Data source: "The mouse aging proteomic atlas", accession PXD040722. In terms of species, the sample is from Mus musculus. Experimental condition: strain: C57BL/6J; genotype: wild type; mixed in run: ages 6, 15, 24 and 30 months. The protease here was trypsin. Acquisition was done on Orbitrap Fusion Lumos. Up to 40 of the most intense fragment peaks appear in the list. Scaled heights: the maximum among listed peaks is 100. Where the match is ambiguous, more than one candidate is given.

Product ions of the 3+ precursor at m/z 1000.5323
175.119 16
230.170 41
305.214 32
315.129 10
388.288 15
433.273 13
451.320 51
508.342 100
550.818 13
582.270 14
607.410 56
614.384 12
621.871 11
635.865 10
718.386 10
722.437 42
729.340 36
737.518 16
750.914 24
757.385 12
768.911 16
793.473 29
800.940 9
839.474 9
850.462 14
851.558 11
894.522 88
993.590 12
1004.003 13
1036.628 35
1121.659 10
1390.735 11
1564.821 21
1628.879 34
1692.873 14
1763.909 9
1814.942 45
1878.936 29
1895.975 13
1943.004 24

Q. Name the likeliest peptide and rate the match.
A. (+304.21)-K(+304.21)M(+15.99)TDSFTEQADQVTADVGK(+304.21) (near certain, 99%)

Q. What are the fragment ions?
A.
| m/z | ion |
|---|---|
| 305.214 | whole tag |
| 315.129 | internal-QAD |
| 451.320 | y1 |
| 508.342 | y2 |
| 550.818 | b4^2 |
| 607.410 | y3 |
| 718.386 | b7^2 |
| 722.437 | y4 |
| 737.518 | b1 |
| 793.473 | y5 |
| 894.522 | y6 |
| 993.590 | y7 |
| 1004.003 | b12^2 |
| 1036.628 | b4-CH4SO |
| 1564.821 | b8 |
| 1628.879 | b9-CH4SO |
| 1692.873 | b9 |
| 1763.909 | b10 |
| 1814.942 | b11-CH4SO |
| 1878.936 | b11 |
| 1943.004 | b12-CH4SO |

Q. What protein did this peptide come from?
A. Dihydropteridine reductase (Qdpr, Q8BVI4), residues 52 to 70.

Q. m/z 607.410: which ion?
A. The ion observed at m/z 607.410 is y3. It represents the last 3 residues (VGK), charge 1+.

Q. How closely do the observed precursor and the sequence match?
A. +0.4 ppm, based on a calculated m/z of 1000.5319.